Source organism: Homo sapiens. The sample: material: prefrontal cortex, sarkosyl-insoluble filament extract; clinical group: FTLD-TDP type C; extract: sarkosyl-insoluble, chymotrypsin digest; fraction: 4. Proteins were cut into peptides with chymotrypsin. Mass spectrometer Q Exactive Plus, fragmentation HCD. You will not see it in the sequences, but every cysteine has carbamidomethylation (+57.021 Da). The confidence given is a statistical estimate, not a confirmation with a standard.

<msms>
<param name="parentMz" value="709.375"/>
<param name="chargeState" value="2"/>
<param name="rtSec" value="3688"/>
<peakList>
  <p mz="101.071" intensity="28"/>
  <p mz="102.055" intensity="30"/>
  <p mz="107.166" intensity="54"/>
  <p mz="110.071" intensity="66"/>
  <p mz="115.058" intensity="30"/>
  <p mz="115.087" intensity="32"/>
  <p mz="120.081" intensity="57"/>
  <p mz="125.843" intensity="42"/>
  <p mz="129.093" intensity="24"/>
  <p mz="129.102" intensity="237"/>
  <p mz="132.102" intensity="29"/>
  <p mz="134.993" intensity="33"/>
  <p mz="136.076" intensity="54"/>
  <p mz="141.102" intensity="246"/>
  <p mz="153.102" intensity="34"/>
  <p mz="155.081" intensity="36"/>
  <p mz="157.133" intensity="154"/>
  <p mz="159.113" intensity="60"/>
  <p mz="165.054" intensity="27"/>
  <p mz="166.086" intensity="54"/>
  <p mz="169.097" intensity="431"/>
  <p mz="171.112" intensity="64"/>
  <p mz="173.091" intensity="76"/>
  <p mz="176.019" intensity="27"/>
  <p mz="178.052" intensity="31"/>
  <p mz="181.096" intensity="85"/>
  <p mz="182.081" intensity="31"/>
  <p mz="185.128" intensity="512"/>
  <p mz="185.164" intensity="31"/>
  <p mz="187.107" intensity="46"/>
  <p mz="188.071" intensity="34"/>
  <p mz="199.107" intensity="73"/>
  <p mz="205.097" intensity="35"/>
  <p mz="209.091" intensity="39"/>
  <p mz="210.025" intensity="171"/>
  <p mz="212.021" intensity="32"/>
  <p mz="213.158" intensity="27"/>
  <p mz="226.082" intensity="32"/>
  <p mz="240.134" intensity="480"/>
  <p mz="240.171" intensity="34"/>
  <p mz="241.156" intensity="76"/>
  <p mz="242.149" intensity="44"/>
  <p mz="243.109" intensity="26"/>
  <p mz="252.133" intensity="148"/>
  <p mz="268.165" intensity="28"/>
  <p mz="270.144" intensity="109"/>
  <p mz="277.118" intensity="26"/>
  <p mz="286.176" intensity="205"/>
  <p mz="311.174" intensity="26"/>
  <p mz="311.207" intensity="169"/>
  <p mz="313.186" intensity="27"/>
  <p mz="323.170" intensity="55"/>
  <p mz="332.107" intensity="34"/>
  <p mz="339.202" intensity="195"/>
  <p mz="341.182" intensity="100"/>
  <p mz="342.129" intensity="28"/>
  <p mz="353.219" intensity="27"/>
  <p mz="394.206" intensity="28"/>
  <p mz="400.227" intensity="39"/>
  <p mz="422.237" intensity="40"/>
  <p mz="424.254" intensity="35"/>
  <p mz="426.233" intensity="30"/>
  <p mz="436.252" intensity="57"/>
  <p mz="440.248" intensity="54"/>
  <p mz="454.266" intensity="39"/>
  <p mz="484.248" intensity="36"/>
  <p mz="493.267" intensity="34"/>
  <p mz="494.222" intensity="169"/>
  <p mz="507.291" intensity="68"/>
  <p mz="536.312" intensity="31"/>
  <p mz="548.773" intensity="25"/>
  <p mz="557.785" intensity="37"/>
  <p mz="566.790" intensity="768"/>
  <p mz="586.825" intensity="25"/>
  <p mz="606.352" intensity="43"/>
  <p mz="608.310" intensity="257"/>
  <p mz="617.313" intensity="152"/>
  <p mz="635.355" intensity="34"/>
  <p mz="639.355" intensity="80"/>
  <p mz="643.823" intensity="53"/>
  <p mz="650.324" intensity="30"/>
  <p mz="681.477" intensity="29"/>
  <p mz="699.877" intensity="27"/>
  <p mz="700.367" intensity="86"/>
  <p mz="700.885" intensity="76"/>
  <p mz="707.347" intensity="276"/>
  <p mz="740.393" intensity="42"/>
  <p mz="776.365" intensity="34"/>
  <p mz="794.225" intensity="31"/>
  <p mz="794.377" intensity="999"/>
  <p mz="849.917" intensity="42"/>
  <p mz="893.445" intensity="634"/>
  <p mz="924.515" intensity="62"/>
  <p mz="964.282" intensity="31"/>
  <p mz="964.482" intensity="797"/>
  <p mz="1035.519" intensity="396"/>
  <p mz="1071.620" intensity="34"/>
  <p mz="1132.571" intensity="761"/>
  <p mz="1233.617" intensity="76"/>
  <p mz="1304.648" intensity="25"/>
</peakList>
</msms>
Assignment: LATPAAVSGRPGSSF
Match probability: 99%
Could also be: none in contention
PTMs: none; Chemical formula: C62H100N18O20; Theoretical neutral mass: 1416.7361 Da; Explained intensity: 78%; Bond coverage: 11 of 14; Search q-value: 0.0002; From protein: Disks large-associated protein 3 (DLGAP3, O95886); Residues: 521-535; Organism: Homo sapiens; Neutral mass: 1416.735 Da; Order not shown by the fragments: P11-S14
Peak assignments: imm F (120.081) | PA-CO internal (141.102) | PG internal (155.081) | a2 (157.133) | VS-CO internal (159.113) | y1 (166.086) | PA internal (169.097) | AV internal (171.112) | AT internal (173.091) | TP-H2O internal (181.096) | b2 (185.128) | VS internal (187.107) | TP internal (199.107) | PAA internal (240.134) | AAV internal (242.149) | ATP-H2O internal (252.133) | b3-H2O (268.165) | ATP internal (270.144) | b3 (286.176) | PAAV internal (339.202) | ATPA internal (341.182) | VSGR internal (400.227) | PAAVS internal (426.233) | b5-H2O (436.252) | b5 (454.266) | y5 (494.222) | b6-H2O (507.291) | y12-H2O++ (557.785) | y12++ (566.790) | y13-H2O++ (608.310) | y13++ (617.313) | y14-H2O++ (643.823) | y6 (650.324) | precursor-H2O++ (700.367) | y7 (707.347) | y8-H2O (776.365) | y8 (794.377) | y9 (893.445) | b10 (924.515) | y10 (964.482) | y11 (1035.519) | y12 (1132.571) | y13 (1233.617) | y14 (1304.648)